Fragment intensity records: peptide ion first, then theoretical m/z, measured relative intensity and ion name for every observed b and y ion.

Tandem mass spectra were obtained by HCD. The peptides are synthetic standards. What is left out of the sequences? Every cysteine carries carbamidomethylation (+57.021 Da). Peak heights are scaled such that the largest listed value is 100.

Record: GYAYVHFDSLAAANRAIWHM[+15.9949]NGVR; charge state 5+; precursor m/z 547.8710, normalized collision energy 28
[175.119, 10] (y1)
[221.092, 74] (b2)
[292.129, 16] (b3)
[365.177, 12] (y6(2+))
[445.252, 19] (y4)
[458.216, 9] (y7(2+))
[504.593, 7] (y13(3+))
[528.272, 30] (y14(3+))
[546.267, 100] (b15(3+))
[592.287, 27] (y5)
[594.978, 13] (y16(3+))
[633.320, 35] (y17(3+))
[682.343, 62] (y18(3+))
[685.349, 10] (y11(2+))
[720.867, 21] (y12(2+))
[728.029, 65] (y19(3+))
[756.386, 32] (y13(2+))
[761.052, 9] (y20(3+))
[791.905, 40] (y14(2+))
[848.447, 9] (y15(2+))
[891.963, 13] (y16(2+))
[915.425, 8] (y7)
[949.476, 17] (y17(2+))
[1023.010, 12] (y18(2+))

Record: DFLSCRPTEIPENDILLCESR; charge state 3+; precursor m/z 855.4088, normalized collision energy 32
[175.119, 7] (y1)
[262.151, 16] (y2)
[263.103, 35] (b2)
[332.658, 1] (y5(2+))
[376.187, 10] (b3)
[391.194, 10] (y3)
[463.219, 4] (b4)
[551.224, 43] (y4)
[553.750, 9] (b9(2+))
[610.292, 3] (b10(2+))
[664.308, 68] (y5)
[673.324, 48] (y11(2+))
[729.867, 5] (y12(2+))
[777.392, 85] (y6)
[779.350, 13] (b6)
[780.362, 3] (b13(2+))
[837.875, 4] (b14(2+))
[890.476, 39] (y7)
[894.417, 2] (b15(2+))
[971.489, 3] (y16(2+))
[977.451, 4] (b8)
[1005.503, 18] (y8)
[1051.504, 8] (y17(2+))
[1095.020, 33] (y18(2+))
[1106.494, 100] (b9)
[1119.546, 38] (y9)
[1151.562, 15] (y19(2+))
[1152.038, 17] (b19(2+))
[1219.578, 93] (b10)
[1248.589, 15] (y10)
[1345.642, 59] (y11)
[1445.673, 5] (b12)
[1674.743, 5] (b14)

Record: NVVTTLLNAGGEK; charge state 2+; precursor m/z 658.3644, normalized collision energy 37
[147.113, 7] (y1)
[214.119, 100] (b2)
[276.155, 3] (y2)
[313.187, 27] (b3)
[333.177, 10] (y3)
[390.198, 34] (y4)
[414.235, 2] (b4)
[461.235, 39] (y5)
[575.278, 48] (y6)
[688.362, 49] (y7)
[801.446, 25] (y8)
[902.494, 27] (y9)
[1003.542, 50] (y10)
[1102.610, 35] (y11)

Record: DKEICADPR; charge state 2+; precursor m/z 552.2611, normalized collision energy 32
[175.119, 5] (y1)
[244.129, 5] (b2)
[272.172, 100] (y2)
[373.172, 8] (b3)
[387.199, 1] (y3)
[486.256, 5] (b4)
[494.748, 1] (y8(2+))
[618.266, 5] (y5)
[646.286, 1] (b5)
[717.324, 3] (b6)
[731.350, 6] (y6)
[832.351, 18] (b7)
[860.393, 7] (y7)

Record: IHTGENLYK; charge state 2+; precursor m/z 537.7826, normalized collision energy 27
[147.113, 9] (y1)
[251.150, 68] (b2)
[310.176, 8] (y2)
[326.656, 1] (b6(2+))
[352.198, 10] (b3)
[383.198, 1] (b7(2+))
[423.260, 2] (y3)
[481.241, 97] (y8(2+))
[652.305, 5] (b6)
[666.346, 1] (y5)
[723.367, 18] (y6)
[765.389, 8] (b7)
[824.415, 100] (y7)
[928.452, 5] (b8)
[961.474, 3] (y8)

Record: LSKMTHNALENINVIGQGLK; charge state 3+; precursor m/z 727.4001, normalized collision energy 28
[147.113, 17] (y1)
[201.123, 11] (b2)
[260.197, 3] (y2)
[317.218, 6] (y3)
[406.708, 11] (b7(2+))
[442.226, 30] (b8(2+))
[498.768, 19] (b9(2+))
[502.298, 42] (y5)
[563.290, 25] (b10(2+))
[615.382, 63] (y6)
[620.311, 81] (b11(2+))
[649.377, 17] (y12(2+))
[676.853, 36] (b12(2+))
[714.451, 34] (y7)
[733.875, 25] (b13(2+))
[783.409, 15] (b14(2+))
[810.447, 4] (y15(2+))
[828.494, 100] (y8)
[883.445, 13] (b8)
[926.491, 4] (y17(2+))
[941.578, 18] (y9)
[990.538, 5] (y18(2+))
[996.530, 10] (b9)
[1034.054, 5] (y19(2+))
[1055.621, 25] (y10)
[1125.572, 15] (b10)
[1184.663, 15] (y11)
[1239.615, 12] (b11)

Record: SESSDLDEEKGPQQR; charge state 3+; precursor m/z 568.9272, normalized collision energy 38
[175.119, 25] (y1)
[217.082, 48] (b2)
[303.178, 10] (y2)
[528.289, 22] (y4)
[543.762, 10] (y9(2+))
[585.310, 100] (y5)
[600.304, 19] (y10(2+))
[657.818, 21] (y11(2+))
[713.405, 36] (y6)
[744.850, 29] (y13(2+))
[842.448, 27] (y7)
[971.490, 24] (y8)
[1086.517, 24] (y9)

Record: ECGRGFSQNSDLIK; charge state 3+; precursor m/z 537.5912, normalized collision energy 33
[147.113, 80] (y1)
[260.197, 46] (y2)
[288.174, 4] (y5(2+))
[290.081, 8] (b2)
[345.195, 2] (y6(2+))
[373.281, 39] (y3)
[488.308, 20] (y4)
[503.203, 2] (b4)
[560.225, 4] (b5)
[575.340, 65] (y5)
[632.836, 3] (y11(2+))
[661.347, 50] (y12(2+))
[689.383, 100] (y6)
[707.293, 16] (b6)
[741.362, 39] (y13(2+))
[794.325, 15] (b7)
[817.441, 18] (y7)
[904.473, 14] (y8)
[922.384, 9] (b8)
[1238.485, 6] (b11)

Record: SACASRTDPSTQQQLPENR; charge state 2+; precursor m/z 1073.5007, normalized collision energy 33
[175.119, 7] (y1)
[289.162, 13] (y2)
[319.107, 2] (b3)
[515.257, 12] (y4)
[628.341, 2] (y5)
[633.277, 3] (b6)
[756.400, 2] (y6)
[849.352, 100] (b8)
[884.458, 1] (y7)
[1012.517, 1] (y8)
[1262.543, 1] (b12)
[1297.650, 61] (y11)
[1631.744, 1] (b15)

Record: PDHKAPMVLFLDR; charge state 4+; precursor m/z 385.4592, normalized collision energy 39
[175.119, 100] (y1)
[175.577, 1] (b3(2+))
[202.119, 1] (y3(2+))
[213.087, 10] (b2)
[239.624, 2] (b4(2+))
[275.143, 3] (b5(2+))
[275.653, 2] (y4(2+))
[290.146, 53] (y2)
[323.669, 15] (b6(2+))
[350.146, 16] (b3)
[389.189, 19] (b7(2+))
[403.230, 96] (y3)
[438.723, 4] (b8(2+))
[478.241, 9] (b4)
[495.265, 1] (b9(2+))
[549.278, 18] (b5)
[550.298, 84] (y4)
[646.331, 4] (b6)
[663.382, 11] (y5)
[762.451, 1] (y6)
[777.371, 6] (b7)
[876.440, 2] (b8)

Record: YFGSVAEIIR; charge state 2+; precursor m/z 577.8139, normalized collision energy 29
[175.119, 3] (y1)
[288.203, 2] (y2)
[311.139, 15] (b2)
[368.160, 4] (b3)
[401.287, 3] (y3)
[455.193, 2] (b4)
[496.282, 1] (y9(2+))
[530.330, 6] (y4)
[601.367, 24] (y5)
[700.435, 12] (y6)
[787.467, 11] (y7)
[844.489, 100] (y8)
[991.557, 15] (y9)

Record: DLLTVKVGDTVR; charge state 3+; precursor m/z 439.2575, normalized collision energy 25
[175.119, 3] (y1)
[229.118, 29] (b2)
[342.202, 2] (b3)
[375.235, 4] (y3)
[387.727, 19] (y7(2+))
[437.261, 18] (y8(2+))
[443.250, 1] (b4)
[487.785, 52] (y9(2+))
[490.262, 2] (y4)
[542.318, 1] (b5)
[544.327, 100] (y10(2+))
[547.283, 17] (y5)
[600.869, 2] (y11(2+))
[646.352, 21] (y6)
[774.447, 9] (y7)
[873.515, 2] (y8)